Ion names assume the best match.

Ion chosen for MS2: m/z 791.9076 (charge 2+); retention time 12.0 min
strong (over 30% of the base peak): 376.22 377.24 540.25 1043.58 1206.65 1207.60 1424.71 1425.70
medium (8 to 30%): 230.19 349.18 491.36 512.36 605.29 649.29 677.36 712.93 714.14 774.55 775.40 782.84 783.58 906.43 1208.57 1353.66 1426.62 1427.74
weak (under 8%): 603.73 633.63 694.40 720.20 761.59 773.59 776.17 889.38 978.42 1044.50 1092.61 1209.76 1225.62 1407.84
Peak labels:
349.18,a1
376.22,y1
491.36,y2
512.36,a2
540.25,b2
603.73,y7++
605.29,y3
649.29,a3
677.36,b3
773.59,y4-H2O
774.55,b4-H2O or y4-NH3
782.84,precursor-H2O++
889.38,y5-NH3
906.43,y5
978.42,b5
1043.58,y6
1044.50,y6 M+1
1092.61,b6
1206.65,y7
1207.60,b7
1208.57,b7 M+1
Best match: [+229.1629]-FYHDWNDK[+229.1629]
Confidence: 0.99
Explained intensity: 67%
From protein: Obg-like ATPase 1 (OLA1, Q9NTK5)
Species: Homo sapiens
Measured neutral mass: 1581.801 Da

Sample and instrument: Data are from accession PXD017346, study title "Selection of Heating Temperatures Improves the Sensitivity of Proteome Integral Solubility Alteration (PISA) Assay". The biological source of the sample is Homo sapiens. Conditions of this sample: material: cell line lysate. Peptides were produced with trypsin as the protease. Which instrument and fragmentation? Orbitrap Fusion and CID. MS2 resolution: low (0.5 m/z tolerance).